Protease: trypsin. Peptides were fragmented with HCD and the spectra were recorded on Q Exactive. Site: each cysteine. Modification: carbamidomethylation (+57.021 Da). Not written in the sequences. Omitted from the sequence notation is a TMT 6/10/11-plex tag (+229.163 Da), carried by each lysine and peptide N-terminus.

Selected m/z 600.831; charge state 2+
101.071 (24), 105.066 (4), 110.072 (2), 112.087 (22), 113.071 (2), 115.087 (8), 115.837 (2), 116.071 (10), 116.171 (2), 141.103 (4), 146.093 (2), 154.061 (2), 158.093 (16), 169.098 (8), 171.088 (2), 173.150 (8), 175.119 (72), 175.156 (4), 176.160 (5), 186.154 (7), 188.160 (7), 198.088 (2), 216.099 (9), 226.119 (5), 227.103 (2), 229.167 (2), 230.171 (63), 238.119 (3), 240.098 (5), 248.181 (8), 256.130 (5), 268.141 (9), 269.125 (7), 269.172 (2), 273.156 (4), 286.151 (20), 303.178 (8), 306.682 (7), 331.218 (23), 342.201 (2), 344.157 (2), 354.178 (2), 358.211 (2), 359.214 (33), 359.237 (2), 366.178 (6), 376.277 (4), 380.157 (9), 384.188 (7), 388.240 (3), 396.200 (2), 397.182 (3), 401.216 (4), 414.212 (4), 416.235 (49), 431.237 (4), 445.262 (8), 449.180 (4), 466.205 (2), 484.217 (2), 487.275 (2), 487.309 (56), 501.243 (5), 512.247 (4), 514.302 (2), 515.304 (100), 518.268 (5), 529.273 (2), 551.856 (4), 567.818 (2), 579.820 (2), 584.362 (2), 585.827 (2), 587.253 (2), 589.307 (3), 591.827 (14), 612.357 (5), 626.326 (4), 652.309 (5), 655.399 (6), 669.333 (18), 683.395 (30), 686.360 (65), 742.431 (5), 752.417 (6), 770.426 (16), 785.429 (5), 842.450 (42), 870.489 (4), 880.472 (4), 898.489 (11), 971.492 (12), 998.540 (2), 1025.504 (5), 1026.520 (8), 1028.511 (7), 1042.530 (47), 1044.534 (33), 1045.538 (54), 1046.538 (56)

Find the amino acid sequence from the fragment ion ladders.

In neutral form, the 2+ precursor at m/z 600.831 has a mass of 1199.647 Da.

Start at 19.018 (water plus a proton) and follow the y series from the C-terminus:
y1 175.119: +156.101 = R
y2 303.178: +128.059 = Q
y3 431.237: +128.059 = Q
y4 518.268: +87.031 = S
y5 589.307: +71.039 = A
y6 686.360: +97.053 = P
y7 785.429: +99.069 = V
y8 842.450: +57.021 = G
What remains between the final y ion and the whole peptide (MH+)? 358.20 = E with the terminal +229.16

Stepping through the b ions from the N-terminus, beginning from a proton (1.007):
b1 359.214: +358.207 = E with the terminal +229.16
b2 416.235: +57.021 = G
b3 515.304: +99.069 = V
b4 612.357: +97.053 = P
b5 683.395: +71.038 = A
b6 770.426: +87.031 = S
b7 898.489: +128.063 = Q
Gap from the last b ion to MH+ - H2O: 284.16 = maybe Q + R; order not shown

The peptide comes out as EGVPASQQR, calculated mass 1199.646 Da.

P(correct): 99%
Labelled peaks: immonium Q 101.071 | immonium R-17 112.087 | internal PA-28 141.103 | y1-17 158.093 | internal PA 169.098 | y1 175.119 | internal SQ-18 198.088 | internal SQ 216.099 | cleaved tag 230.171 | internal PAS-18 238.119 | internal PAS 256.130 | y2-17 286.151 | y2 303.178 | a1 331.218 | internal SQQ 344.157 | b1 359.214 | internal PASQ 384.188 | a2 388.240 | y3-17 414.212 | b2 416.235 | y3 431.237 | a3 487.309 | y4-17 501.243 | internal PASQQ 512.247 | b3 515.304 | y4 518.268 | a4 584.362 | y5 589.307 | precursor-18^2 591.827 | b4 612.357 | a5 655.399 | y6-17 669.333 | b5 683.395 | y6 686.360 | a6 742.431 | b6-18 752.417 | b6 770.426 | y7 785.429 | y8 842.450 | a7 870.489 | b7-18 880.472 | b7 898.489